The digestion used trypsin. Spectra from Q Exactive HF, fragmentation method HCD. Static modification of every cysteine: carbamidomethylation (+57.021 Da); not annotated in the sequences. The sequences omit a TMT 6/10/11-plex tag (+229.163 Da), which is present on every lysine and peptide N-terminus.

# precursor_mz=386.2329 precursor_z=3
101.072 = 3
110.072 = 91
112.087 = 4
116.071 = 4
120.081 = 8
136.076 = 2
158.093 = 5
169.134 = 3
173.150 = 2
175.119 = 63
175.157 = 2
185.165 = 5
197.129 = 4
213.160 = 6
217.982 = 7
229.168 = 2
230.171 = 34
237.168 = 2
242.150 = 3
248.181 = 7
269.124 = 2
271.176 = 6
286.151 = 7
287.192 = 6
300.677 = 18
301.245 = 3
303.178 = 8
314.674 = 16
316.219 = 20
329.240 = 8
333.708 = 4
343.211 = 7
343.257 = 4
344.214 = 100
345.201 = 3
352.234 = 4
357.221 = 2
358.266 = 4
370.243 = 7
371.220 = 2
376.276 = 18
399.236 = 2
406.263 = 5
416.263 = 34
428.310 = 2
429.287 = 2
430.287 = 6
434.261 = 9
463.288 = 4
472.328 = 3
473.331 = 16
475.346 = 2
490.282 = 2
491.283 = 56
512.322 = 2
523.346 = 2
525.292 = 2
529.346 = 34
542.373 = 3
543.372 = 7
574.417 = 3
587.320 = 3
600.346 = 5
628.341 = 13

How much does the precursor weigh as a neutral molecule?
1155.677 Da, calculated as (m/z − 1.00728) × 3.

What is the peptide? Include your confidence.
GFGHLLQR 0.99

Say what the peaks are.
[(110.072, "imm H"), (175.119, "y1"), (491.283, "b3"), (416.263, "y3"), (529.346, "y4"), (230.171, "tag ion"), (314.674, "b4++"), (628.341, "b4"), (434.261, "b2"), (120.081, "imm F"), (303.178, "y2"), (286.151, "y2-NH3"), (287.192, "b1"), (600.346, "a4"), (158.093, "y1-NH3"), (406.263, "a2"), (463.288, "a3"), (333.708, "y5++"), (112.087, "imm R-NH3"), (101.072, "imm Q"), (242.150, "int. LQ"), (371.220, "b5++"), (399.236, "y3-NH3"), (512.322, "y4-NH3")]

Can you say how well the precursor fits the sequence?
Against the calculated m/z of 386.2311, the error is +4.6 ppm.

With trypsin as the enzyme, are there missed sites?
Missed cleavages: none.

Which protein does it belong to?
Serine protease inhibitor A3K (Serpina3k, P05545), residues 114 to 121 (other genes whose proteins hold it: 6).